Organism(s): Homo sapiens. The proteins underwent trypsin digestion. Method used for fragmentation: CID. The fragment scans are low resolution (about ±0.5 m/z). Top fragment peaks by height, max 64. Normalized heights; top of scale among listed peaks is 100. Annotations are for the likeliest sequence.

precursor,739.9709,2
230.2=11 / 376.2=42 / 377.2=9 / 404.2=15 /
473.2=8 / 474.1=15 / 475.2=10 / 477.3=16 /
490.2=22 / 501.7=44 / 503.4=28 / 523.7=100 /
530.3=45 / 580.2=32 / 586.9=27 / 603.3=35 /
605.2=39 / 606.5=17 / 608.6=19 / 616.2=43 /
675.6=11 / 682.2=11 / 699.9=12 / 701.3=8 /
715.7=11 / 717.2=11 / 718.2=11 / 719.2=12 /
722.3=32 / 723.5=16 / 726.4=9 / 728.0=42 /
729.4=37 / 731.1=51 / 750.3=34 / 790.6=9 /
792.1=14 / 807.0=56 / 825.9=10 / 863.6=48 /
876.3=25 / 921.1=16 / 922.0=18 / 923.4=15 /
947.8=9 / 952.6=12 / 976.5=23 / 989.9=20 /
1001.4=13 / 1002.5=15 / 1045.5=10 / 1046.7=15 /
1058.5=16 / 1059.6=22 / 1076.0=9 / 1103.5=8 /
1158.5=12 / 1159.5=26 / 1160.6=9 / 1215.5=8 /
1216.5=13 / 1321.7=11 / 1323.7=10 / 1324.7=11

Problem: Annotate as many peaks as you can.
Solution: 490.2: y2 +NK(tmt), 603.3: y3 +L, 750.3: y4 +F, 863.6: y5 +L, 976.5: y6 +I, 404.2: b2 +(tmt)-SS, 503.4: b3 +V, 616.2: b4 +I, 729.4: b5 +L, 876.3: b6 +F, 1103.5: b8 +LN, 473.2: y2-NH3, 376.2: y1 or a2, 731.1: parent-H2O^2+

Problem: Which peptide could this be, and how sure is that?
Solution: (tmt)-SSVILFLNK(tmt) (confidence 0.99)